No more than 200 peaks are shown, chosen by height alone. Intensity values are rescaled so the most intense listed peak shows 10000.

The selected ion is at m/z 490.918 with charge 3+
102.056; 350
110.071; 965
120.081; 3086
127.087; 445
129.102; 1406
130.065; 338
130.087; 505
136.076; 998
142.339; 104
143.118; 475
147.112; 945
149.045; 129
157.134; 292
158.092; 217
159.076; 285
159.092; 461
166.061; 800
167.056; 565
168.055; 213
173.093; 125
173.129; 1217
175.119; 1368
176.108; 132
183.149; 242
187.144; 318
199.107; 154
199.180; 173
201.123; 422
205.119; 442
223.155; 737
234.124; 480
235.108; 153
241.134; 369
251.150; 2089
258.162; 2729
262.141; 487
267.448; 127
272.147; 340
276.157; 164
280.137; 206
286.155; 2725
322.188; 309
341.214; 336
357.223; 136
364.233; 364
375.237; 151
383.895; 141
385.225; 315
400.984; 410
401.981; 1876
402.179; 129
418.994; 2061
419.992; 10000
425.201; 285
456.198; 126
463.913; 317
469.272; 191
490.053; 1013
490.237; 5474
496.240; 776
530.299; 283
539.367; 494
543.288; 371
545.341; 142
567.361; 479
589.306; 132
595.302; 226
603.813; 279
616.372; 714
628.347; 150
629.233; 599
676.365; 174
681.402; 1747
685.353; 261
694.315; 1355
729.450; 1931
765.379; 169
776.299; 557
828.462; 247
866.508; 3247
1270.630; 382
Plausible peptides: {"TVRPLNFM(ox)AYDK": "secure, 99%"}
Molecular formula: C66H103N17O19S | Monoisotopic mass: 1469.7337 Da | Share of listed intensity explained: 21% | Bond coverage: 10 of 11 | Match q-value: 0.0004 | Neutral mass: 1469.732 Da
Fragment annotation:
m/z 120.081: immonium F
m/z 129.102: y1-H2O
m/z 130.087: y1-NH3
m/z 136.076: immonium Y
m/z 147.112: y1
m/z 173.129: a2
m/z 201.123: b2
m/z 262.141: y2
m/z 357.223: b3
m/z 425.201: y3
m/z 496.240: y4
m/z 539.367: a5
m/z 567.361: b5
m/z 681.402: b6
m/z 685.353: y11++
m/z 828.462: b7
m/z 1270.630: y10

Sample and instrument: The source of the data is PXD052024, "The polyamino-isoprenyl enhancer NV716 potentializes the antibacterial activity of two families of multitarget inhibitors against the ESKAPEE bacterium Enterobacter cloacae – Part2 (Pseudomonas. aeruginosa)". Taxon: Pseudomonas aeruginosa BWHPSA046. Protease: trypsin. The measurements were made on Q Exactive Plus. Fragments with a clear isotope pattern were recalculated as singly charged ions.